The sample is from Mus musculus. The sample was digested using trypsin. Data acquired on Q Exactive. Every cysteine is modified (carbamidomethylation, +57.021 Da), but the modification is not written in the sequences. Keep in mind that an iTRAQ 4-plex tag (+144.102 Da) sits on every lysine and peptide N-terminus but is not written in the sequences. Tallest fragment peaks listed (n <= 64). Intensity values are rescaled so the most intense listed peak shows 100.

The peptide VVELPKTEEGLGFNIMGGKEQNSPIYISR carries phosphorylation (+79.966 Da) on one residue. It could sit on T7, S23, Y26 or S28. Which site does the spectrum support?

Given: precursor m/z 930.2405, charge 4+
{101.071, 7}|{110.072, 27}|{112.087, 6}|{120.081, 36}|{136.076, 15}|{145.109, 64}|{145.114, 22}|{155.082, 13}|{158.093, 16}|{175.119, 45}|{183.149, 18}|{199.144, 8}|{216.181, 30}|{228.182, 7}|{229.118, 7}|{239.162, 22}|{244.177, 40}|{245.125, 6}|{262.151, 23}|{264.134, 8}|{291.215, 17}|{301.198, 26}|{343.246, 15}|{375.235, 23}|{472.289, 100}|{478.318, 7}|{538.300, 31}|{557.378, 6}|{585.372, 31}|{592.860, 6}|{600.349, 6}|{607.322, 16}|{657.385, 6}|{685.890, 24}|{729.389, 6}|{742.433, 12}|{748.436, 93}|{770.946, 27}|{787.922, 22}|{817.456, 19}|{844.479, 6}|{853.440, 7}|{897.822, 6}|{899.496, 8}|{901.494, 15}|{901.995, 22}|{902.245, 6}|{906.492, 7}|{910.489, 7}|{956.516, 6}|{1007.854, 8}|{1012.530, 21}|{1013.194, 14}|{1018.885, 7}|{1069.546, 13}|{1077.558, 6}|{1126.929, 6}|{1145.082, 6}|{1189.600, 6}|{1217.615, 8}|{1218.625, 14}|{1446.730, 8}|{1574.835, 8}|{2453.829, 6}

Site: S23. Peptide: VVELPKTEEGLGFNIMGGKEQNS[+79.9663]PIYISR. The site that agrees with y4 at 538.300 and y6 at 748.436 is S23 and not Y26. y2 at 262.151, y4 at 538.300 and y6 at 748.436 will fit S23 but will not fit S28. A fit to b10²⁺ at 685.890, b12²⁺ at 770.946 and b14²⁺ at 901.494 is obtained with S23 and not with T7.

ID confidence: 99%
Interpreted peaks:
m/z 101.071: imm(Q)
m/z 112.087: imm(R-NH3)
m/z 120.081: imm(F)
m/z 136.076: imm(Y)
m/z 145.109: whole tag
m/z 158.093: y1-NH3
m/z 175.119: y1
m/z 216.181: a1
m/z 229.118: internal-VE
m/z 244.177: b1
m/z 245.125: y2-NH3
m/z 262.151: y2
m/z 343.246: b2
m/z 375.235: y3
m/z 472.289: b3
m/z 538.300: y4
m/z 557.378: a4
m/z 585.372: b4
m/z 592.860: b8²⁺
m/z 600.349: internal-PKTE
m/z 657.385: b9²⁺
m/z 685.890: b10²⁺
m/z 729.389: internal-PKTEE
m/z 742.433: b11²⁺
m/z 748.436: y6
m/z 770.946: b12²⁺
m/z 787.922: y13-H3PO4²⁺
m/z 817.456: y7-H3PO4
m/z 844.479: b13²⁺
m/z 853.440: y14-H3PO4²⁺
m/z 901.494: b14²⁺
m/z 901.995: b14²⁺ 13C
m/z 1218.625: y21-H3PO4²⁺
m/z 1574.835: y13-H3PO4